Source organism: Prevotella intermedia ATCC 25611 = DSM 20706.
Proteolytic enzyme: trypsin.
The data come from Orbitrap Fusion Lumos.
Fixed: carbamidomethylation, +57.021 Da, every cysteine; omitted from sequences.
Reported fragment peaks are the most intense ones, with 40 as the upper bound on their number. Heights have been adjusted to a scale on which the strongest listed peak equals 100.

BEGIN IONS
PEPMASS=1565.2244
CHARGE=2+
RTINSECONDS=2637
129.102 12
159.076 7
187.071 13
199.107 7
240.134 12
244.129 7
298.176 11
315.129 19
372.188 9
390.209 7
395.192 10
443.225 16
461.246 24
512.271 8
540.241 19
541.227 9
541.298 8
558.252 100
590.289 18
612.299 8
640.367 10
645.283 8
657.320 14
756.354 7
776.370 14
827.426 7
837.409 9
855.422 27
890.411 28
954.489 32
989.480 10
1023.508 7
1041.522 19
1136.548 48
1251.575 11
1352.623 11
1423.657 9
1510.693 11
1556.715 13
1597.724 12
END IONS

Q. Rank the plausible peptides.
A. DAQKDPTVVSPGSSYSSATDFVNWEATNR
Assignment confidence: 99%

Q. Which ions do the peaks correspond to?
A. 159.076 [a2], 187.071 [b2], 199.107 [internal-PT], 244.129 [internal-KD], 298.176 [internal-PTV], 315.129 [b3], 372.188 [internal-QKD], 390.209 [y3], 443.225 [b4], 461.246 [y4], 540.241 [b5-18], 541.227 [b5-17], 558.252 [b5], 590.289 [y5], 756.354 [b7], 776.370 [y6], 827.426 [a8], 837.409 [b8-18], 855.422 [b8], 890.411 [y7], 954.489 [b9], 989.480 [y8], 1023.508 [b10-18], 1041.522 [b10], 1136.548 [y9], 1251.575 [y10], 1352.623 [y11], 1423.657 [y12], 1510.693 [y13], 1556.715 [parent-17(2+)], 1597.724 [y14]